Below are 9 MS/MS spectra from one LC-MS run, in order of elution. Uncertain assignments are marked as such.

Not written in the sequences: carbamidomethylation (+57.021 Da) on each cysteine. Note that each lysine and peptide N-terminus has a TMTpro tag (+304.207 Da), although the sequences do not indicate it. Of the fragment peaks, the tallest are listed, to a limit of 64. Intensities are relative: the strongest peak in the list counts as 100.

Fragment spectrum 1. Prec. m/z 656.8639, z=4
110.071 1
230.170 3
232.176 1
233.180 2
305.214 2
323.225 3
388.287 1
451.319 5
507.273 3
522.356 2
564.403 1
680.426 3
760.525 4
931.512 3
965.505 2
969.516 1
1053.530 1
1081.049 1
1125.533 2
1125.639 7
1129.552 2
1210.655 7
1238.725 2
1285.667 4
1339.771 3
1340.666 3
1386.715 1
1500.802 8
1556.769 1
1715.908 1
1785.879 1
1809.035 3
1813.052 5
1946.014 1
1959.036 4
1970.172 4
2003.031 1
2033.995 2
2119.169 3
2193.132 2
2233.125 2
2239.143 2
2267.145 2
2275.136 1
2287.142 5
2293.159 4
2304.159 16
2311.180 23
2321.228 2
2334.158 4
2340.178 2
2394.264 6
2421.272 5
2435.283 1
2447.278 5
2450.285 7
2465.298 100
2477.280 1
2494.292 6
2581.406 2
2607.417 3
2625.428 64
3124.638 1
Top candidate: SDKADLTPQETQGTAK with a sodium ion in place of a proton (+21.982 Da) (unlocalised) (confidence 40%)
Peak identities: intact tag (305.214) | y1 (451.319) | b2 (507.273) | y2 (522.356) | y4 (680.426) | b5 (1125.639) | b6 (1238.725) | y9 (1285.667) | b7 (1339.771) | y10 (1386.715) | b10 (1715.908)

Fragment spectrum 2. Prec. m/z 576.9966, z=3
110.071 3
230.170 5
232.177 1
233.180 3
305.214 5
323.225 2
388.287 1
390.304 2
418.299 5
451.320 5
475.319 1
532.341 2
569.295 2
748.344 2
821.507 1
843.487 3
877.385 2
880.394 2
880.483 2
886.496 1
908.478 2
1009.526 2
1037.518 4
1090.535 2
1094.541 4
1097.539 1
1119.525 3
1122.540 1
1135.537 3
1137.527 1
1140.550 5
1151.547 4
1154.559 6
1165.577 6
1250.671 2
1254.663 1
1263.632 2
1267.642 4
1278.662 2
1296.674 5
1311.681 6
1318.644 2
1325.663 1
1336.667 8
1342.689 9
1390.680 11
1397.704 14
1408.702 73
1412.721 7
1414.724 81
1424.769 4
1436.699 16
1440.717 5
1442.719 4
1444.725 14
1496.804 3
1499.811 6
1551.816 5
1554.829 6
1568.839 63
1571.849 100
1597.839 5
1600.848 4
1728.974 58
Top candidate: LGGPQEEQIK plus a sodium ion in place of a proton (+21.982 Da), site not determined (confidence 40%)
Peak identities: intact tag (305.214) | a1 (390.304) | b1 (418.299) | y1 (451.320) | b2 (475.319) | b3 (532.341) | y4 (843.487) | b6 (886.496) | a7 (1009.526) | b7 (1037.518) | b8 (1165.577) | a9 (1250.671) | y8 (1254.663) | b9 (1278.662) | y9 (1311.681) | precursor (1728.974)

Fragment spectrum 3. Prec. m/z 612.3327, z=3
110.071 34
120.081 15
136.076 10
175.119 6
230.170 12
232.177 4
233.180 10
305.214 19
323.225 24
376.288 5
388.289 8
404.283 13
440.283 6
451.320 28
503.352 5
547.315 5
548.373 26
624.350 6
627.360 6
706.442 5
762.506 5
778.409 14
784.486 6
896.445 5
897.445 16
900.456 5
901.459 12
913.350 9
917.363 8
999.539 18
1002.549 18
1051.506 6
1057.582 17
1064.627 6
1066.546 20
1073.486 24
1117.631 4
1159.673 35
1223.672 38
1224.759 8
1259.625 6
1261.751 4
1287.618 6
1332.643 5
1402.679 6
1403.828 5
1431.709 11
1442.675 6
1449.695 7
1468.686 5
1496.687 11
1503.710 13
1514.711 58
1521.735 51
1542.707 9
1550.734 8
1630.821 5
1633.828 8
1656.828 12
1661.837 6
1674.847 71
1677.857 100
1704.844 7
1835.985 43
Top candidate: VVCDGTDLTPK, carrying a sodium ion in place of a proton (+21.982 Da) at an undetermined site (confidence 90%)
Peak identities: intact tag (305.214) | a1 (376.288) | b1 (404.283) | y1 (451.320) | b2 (503.352) | y2 (548.373) | y4 (762.506) | b4 (778.409) | y7 (1057.582) | b7 (1073.486) | a9 (1259.625) | b9 (1287.618) | y9 (1332.643) | y10 (1431.709)

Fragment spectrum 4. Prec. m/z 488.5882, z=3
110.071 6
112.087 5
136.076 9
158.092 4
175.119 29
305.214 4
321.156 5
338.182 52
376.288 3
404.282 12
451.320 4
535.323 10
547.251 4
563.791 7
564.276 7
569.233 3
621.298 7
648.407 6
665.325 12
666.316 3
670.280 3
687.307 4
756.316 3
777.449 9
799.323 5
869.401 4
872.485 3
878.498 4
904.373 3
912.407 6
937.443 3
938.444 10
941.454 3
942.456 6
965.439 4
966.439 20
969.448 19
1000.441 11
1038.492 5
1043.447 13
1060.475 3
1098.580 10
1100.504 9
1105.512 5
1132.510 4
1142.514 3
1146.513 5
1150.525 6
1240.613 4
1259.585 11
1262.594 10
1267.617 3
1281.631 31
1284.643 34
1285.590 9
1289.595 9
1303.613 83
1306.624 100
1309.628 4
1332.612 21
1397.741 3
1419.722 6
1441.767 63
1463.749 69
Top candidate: VMLETPEYR plus a sodium ion in place of a proton (+21.982 Da), site not determined (confidence 90%)
Peak identities: R-NH3 immonium (112.087) | Y immonium (136.076) | y1-NH3 (158.092) | y1 (175.119) | intact tag (305.214) | y2-NH3 (321.156) | y2 (338.182) | a1 (376.288) | b1 (404.282) | b2 (535.323) | y4-NH3 (569.233) | b3 (648.407) | y5-NH3 (670.280) | y5 (687.307) | b4 (777.449) | y6-NH3 (799.323) | b5 (878.498) | y7-NH3 (912.407) | y8-NH3 (1043.447) | y8 (1060.475) | precursor (1463.749)

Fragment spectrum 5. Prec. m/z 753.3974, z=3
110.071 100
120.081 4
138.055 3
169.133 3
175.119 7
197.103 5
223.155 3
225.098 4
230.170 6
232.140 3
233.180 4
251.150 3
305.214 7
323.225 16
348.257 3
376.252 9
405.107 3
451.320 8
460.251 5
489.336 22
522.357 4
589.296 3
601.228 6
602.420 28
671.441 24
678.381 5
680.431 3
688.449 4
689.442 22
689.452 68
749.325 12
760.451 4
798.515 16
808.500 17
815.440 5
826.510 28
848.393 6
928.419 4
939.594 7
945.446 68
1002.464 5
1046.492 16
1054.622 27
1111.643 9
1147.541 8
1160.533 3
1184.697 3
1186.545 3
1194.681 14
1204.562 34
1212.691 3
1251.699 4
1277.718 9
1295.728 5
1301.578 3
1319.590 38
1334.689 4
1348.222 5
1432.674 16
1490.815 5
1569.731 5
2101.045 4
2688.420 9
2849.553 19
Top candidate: ALISHLDGTTPVCEDIGR (confidence 99%)
PTMs: only the fixed ones; Elemental formula: C90[13C]7H161N25[15N]2O32S; Precursor error: +0.3 ppm; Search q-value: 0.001; Protein's organism: Rattus norvegicus
Peak identities: H immonium (110.071) | y1 (175.119) | int. SH-CO (197.103) | int. HL-CO (223.155) | int. SH (225.098) | y2 (232.140) | int. HL (251.150) | intact tag (305.214) | a1 (348.257) | b1 (376.252) | int. CED (405.107) | y4 (460.251) | b2 (489.336) | y5 (589.296) | int. PVCED (601.228) | b3 (602.420) | b4-H2O (671.441) | b4 (689.452) | y6 (749.325) | a5 (798.515) | b5-H2O (808.500) | b5 (826.510) | y7 (848.393) | y8-NH3 (928.419) | b6 (939.594) | y8 (945.446) | y9 (1046.492) | b7 (1054.622) | b8 (1111.643) | y10 (1147.541) | a9 (1184.697) | y11-H2O (1186.545) | b9-H2O (1194.681) | y11 (1204.562) | b9 (1212.691) | b10-H2O (1295.728) | y12-H2O (1301.578) | y12 (1319.590) | y13 (1432.674) | y14 (1569.731)

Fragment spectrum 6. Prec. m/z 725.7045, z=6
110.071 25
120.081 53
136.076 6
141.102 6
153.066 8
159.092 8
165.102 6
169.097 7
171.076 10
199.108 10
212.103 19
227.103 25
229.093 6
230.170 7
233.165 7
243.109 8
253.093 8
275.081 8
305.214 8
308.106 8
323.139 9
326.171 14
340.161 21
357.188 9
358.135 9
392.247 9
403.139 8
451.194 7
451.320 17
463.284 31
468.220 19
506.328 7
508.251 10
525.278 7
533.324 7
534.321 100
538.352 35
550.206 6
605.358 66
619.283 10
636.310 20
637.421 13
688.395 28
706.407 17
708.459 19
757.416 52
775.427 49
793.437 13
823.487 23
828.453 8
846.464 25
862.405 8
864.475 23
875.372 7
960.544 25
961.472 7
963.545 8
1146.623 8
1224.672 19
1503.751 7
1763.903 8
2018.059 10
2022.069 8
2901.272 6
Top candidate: SAAATSAVPAPNQQPEVFCNQIFINNEWHDAVSK (confidence 99%)
PTMs: only the fixed ones; Elemental formula: C180[13C]14H296N48[15N]4O59S; Precursor error: +0.0 ppm; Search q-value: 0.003; Protein's organism: Rattus norvegicus
Peak identities: H immonium (110.071) | F immonium (120.081) | int. PA-CO (141.102) | W immonium (159.092) | int. PA (169.097) | int. PE-CO (199.108) | int. PN (212.103) | int. PE (227.103) | int. NN (229.093) | int. NQ (243.109) | int. HD (253.093) | int. CN (275.081) | intact tag (305.214) | int. FC (308.106) | int. PEV (326.171) | int. PNQ (340.161) | int. NNE (358.135) | b1 (392.247) | int. CNQ (403.139) | y1 (451.320) | b2 (463.284) | int. PNQQ (468.220) | a3 (506.328) | int. PAPNQ (508.251) | b3 (534.321) | y2 (538.352) | int. FCNQ (550.206) | b4 (605.358) | int. PAPNQQ (636.310) | y3 (637.421) | b5-H2O (688.395) | b5 (706.407) | y4 (708.459) | b6-H2O (775.427) | b6 (793.437) | y5 (823.487) | b7-H2O (846.464) | b7 (864.475) | y6 (960.544) | b8 (963.545) | y7 (1146.623) | y10 (1503.751) | y12 (1763.903)

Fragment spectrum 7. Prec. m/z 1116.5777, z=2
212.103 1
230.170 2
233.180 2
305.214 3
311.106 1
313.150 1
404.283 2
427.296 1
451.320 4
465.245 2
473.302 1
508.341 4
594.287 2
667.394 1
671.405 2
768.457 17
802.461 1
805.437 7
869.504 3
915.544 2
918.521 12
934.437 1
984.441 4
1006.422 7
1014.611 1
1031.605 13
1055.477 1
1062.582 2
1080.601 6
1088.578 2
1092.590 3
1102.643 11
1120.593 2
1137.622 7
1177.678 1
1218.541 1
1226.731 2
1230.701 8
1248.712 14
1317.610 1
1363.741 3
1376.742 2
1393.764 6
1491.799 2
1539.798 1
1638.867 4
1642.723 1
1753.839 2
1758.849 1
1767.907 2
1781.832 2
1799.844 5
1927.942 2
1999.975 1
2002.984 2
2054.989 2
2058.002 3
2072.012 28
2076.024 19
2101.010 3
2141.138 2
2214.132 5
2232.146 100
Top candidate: CEFQDAYVLLSEK + a sodium ion in place of a proton (+21.982 Da) (site open) (confidence 40%)
Peak identities: intact tag (305.214) | y1 (451.320) | b1 (465.245) | b2 (594.287) | y4 (802.461) | y5 (915.544) | b5 (984.441) | y6 (1014.611) | b6 (1055.477) | y7 (1177.678) | b7 (1218.541) | y8-H2O (1230.701) | y8 (1248.712) | b8 (1317.610) | y9 (1363.741) | y10 (1491.799) | y11 (1638.867) | a12 (1753.839) | y12 (1767.907) | b12 (1781.832) | precursor (2232.146)

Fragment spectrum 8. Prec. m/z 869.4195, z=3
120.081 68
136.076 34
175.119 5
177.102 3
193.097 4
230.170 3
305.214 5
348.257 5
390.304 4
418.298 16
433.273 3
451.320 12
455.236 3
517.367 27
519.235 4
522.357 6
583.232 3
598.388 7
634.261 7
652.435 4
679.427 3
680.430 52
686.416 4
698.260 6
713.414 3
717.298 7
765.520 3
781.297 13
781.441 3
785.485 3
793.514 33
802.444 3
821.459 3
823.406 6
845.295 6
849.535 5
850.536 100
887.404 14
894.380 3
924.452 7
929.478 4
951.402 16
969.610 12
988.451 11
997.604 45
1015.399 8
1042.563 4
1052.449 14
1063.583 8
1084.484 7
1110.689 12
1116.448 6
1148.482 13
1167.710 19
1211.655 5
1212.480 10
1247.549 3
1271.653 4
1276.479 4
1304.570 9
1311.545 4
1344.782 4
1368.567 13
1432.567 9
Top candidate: LVYIGFLGYCTGLM(ox)DNM(diox)MR (confidence 50%); LVYIGFLGYCTGLM(ox)DNMM(diox)R (confidence 35%)
The fragments leave the site open.
Protein's organism: Rattus norvegicus
Peak identities (top candidate): F immonium (120.081) | Y immonium (136.076) | y1 (175.119) | intact tag (305.214) | a1 (390.304) | b1 (418.298) | b2 (517.367) | y4 (583.232) | a3 (652.435) | b3 (680.430) | y5 (698.260) | a4 (765.520) | y6-CH4SO (781.297) | b4 (793.514) | y6 (845.295) | b5 (850.536) | y7-CH4SO (894.380) | y8-CH4SO (951.402) | a6 (969.610) | b6 (997.604) | y8 (1015.399) | y9-CH4SO (1052.449) | b7 (1110.689) | y9 (1116.448) | b8 (1167.710) | y10-CH4SO (1212.480) | y10 (1276.479) | y12-CH4SO (1432.567)

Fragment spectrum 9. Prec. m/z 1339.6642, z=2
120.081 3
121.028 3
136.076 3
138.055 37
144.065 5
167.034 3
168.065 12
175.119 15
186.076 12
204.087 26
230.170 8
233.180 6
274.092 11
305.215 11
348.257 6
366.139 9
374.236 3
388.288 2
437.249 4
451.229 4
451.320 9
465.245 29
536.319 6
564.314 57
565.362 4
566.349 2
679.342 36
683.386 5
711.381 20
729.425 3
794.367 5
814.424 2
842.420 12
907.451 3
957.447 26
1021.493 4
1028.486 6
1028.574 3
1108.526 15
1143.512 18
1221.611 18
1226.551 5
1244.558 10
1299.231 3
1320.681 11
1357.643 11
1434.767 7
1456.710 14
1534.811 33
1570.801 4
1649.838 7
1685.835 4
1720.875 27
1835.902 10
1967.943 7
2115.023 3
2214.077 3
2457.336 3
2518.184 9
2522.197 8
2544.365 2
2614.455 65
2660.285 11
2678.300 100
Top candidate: CVFMDADTLVLSNIDDLFER picked at isotope +1 (confidence 99%)
PTMs: only the fixed ones; Elemental formula: C111[13C]7H186N26[15N]2O38S2; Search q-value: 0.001; Protein's organism: Rattus norvegicus
Peak identities: F immonium (120.081) | y1 (175.119) | intact tag (305.215) | a1 (437.249) | y3 (451.229) | b1 (465.245) | a2 (536.319) | b2 (564.314) | y5 (679.342) | a3 (683.386) | b3 (711.381) | y6 (794.367) | a4 (814.424) | b4 (842.420) | y7 (907.451) | b5 (957.447) | y8 (1021.493) | b6 (1028.486) | y9 (1108.526) | b7 (1143.512) | y10 (1221.611) | b8-H2O (1226.551) | b8 (1244.558) | y11 (1320.681) | b9 (1357.643) | b10 (1456.710) | y13 (1534.811) | y14 (1649.838) | y15 (1720.875) | y16 (1835.902)

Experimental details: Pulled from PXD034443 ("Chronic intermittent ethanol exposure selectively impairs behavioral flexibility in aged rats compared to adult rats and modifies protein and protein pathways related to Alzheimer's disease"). Source species: Rattus norvegicus. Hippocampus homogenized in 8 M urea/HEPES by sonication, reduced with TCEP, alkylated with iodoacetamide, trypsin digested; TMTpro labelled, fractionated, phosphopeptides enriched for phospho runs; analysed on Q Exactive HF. Recorded for this sample: material: hippocampus; time: aged (70 weeks old at start); tmt mix: ethanol gavage and water gavage rats; fraction: 24. Enzyme: trypsin. Acquisition instrument: Q Exactive HF.